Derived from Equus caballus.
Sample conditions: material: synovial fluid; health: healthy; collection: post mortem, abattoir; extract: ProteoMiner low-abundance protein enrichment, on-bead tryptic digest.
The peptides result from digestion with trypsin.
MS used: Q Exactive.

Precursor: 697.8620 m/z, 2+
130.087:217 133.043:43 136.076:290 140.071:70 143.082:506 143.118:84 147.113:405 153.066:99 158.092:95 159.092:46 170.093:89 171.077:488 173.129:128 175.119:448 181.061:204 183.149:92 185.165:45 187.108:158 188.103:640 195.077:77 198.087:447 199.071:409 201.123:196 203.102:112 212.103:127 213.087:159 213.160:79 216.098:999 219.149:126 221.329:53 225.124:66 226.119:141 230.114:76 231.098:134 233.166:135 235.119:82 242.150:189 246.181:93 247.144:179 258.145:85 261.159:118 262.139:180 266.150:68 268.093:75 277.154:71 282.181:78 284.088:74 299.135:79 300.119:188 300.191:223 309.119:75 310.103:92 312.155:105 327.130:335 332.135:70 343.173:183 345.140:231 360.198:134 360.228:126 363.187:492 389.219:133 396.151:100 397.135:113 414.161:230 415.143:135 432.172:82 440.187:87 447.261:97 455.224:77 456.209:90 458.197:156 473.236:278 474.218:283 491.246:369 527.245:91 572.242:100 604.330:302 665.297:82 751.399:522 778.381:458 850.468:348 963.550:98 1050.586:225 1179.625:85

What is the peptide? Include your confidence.
NTESLVFIQTDK
Reliability: 0.99

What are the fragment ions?
m/z 147.113: y1 +K
m/z 262.139: y2 +D
m/z 363.187: y3 +T
m/z 491.246: y4 +Q
m/z 604.330: y5 +I
m/z 751.399: y6 +F
m/z 850.468: y7 +V
m/z 963.550: y8 +L
m/z 1050.586: y9 +S
m/z 1179.625: y10 +E
m/z 216.098: b2 +NT
m/z 345.140: b3 +E
m/z 432.172: b4 +S
m/z 130.087: y1-NH3
m/z 473.236: y4-H2O
m/z 474.218: y4-NH3
m/z 198.087: b2-H2O
m/z 199.071: b2-NH3
m/z 327.130: b3-H2O
m/z 414.161: b4-H2O
m/z 415.143: b4-NH3
m/z 527.245: b5-H2O
m/z 188.103: a2
m/z 173.129: internal SL-CO
m/z 185.165: internal LV-CO
m/z 201.123: internal SL
m/z 203.102: internal TE-CO
m/z 212.103: internal QT-H2O
m/z 213.087: internal TE-H2O
m/z 213.160: internal LV
m/z 219.149: internal VF-CO
m/z 230.114: internal QT
m/z 231.098: internal TE
m/z 233.166: internal FI-CO
m/z 242.150: internal IQ
m/z 247.144: internal VF
m/z 261.159: internal FI
m/z 282.181: internal SLV-H2O
m/z 300.191: internal SLV
m/z 360.228: internal LVF
m/z 389.219: internal FIQ
m/z 447.261: internal SLVF

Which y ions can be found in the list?
y1, y2, y3, y4, y5, y6, y7, y8, y9 and y10.

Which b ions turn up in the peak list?
b2, b3 and b4.